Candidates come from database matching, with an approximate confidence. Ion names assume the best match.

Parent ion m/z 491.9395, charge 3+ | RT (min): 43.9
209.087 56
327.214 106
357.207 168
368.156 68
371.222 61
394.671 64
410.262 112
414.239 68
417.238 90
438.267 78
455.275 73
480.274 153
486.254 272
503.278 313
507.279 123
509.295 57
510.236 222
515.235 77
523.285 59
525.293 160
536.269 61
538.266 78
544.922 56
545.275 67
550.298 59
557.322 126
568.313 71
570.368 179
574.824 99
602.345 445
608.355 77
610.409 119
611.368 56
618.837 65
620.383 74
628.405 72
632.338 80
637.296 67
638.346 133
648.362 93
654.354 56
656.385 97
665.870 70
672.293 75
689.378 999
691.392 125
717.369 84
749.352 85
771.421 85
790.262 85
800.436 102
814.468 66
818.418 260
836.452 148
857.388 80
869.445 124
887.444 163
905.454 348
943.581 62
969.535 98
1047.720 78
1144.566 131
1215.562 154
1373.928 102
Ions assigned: [(357.207, "b3+"), (438.267, "b4-H2O+"), (486.254, "y4-NH3+"), (503.278, "y4+"), (550.298, "b10++"), (602.345, "y5+"), (656.385, "b6+"), (689.378, "y6+"), (818.418, "y7+"), (887.444, "y8-H2O+"), (905.454, "y8+")]
Interpretation: EKVVLSESVQVEK - 0.99
Modifications: none
Elemental formula: C64H112N16O23
Monoisotopic mass: 1472.8086 Da
Mass error: -8.1 ppm
Share of listed intensity explained: 39%
Protein's organism: Homo sapiens
Neutral mass: 1472.797 Da

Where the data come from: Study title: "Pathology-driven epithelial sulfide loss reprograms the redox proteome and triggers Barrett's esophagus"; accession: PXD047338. Sample species: Homo sapiens. Sample details: material: esophageal biopsy. Cleavage enzyme: trypsin. Instrument = timsTOF Pro 2.